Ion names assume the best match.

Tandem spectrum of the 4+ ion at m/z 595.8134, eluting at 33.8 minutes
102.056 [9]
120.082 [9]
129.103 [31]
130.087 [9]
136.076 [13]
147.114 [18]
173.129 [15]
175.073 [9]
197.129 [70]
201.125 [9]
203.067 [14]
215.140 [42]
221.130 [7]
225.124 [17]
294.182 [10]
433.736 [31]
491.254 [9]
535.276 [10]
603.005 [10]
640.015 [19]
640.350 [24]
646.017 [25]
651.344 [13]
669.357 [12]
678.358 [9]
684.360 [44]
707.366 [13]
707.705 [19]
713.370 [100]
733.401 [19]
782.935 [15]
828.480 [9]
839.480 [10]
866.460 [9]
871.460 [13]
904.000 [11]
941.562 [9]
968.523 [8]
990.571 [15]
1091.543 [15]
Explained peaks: 147.114 y1 +K, 294.182 y2 +F, 651.344 y5 +DEL, 866.460 y7 +SK, 433.736 y7++, 491.254 y8++ +D, 669.357 y11++ +KLD, 733.401 y12++ +K, 782.935 y13++ +V, 839.480 y14++ +L, 904.000 y15++ +E, 603.005 y15+++, 968.523 y16++ +E, 646.017 y16+++, 684.360 y17+++ +D, 713.370 y18+++ +S, 535.276 y18++++, 129.103 y1-H2O, 130.087 y1-NH3, 225.124 b2-H2O, 102.056 a1, 215.140 a2, 173.129 int LS-CO, 175.073 int SD-CO, 201.125 int LS, 203.067 int SD, 120.082 imm. F
Match: ELSDEELVKKLDDSKDELFK [0.99]
Modified residues: none
Elemental formula: C104H170N24O39
Precursor error: +7.9 ppm
Matched intensity: 69%
Bond coverage: 13 of 19
Observed mass: 2379.224 Da
Order taken from the database: E1-L2, K10-D12, S14-K15, D16-L18

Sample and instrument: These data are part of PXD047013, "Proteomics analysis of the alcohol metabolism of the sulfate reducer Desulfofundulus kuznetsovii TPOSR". The sample comes from Desulfofundulus sp. TPOSR. Experimental condition: strain: TPOSR (DSM 110707); genome: GCF_011393055.1; material: cells; treatment: lactate (20 mM) as electron donor; time: mid-exponential phase. Proteolytic enzyme: trypsin. How were the spectra acquired? On Orbitrap Exploris 480, using HCD.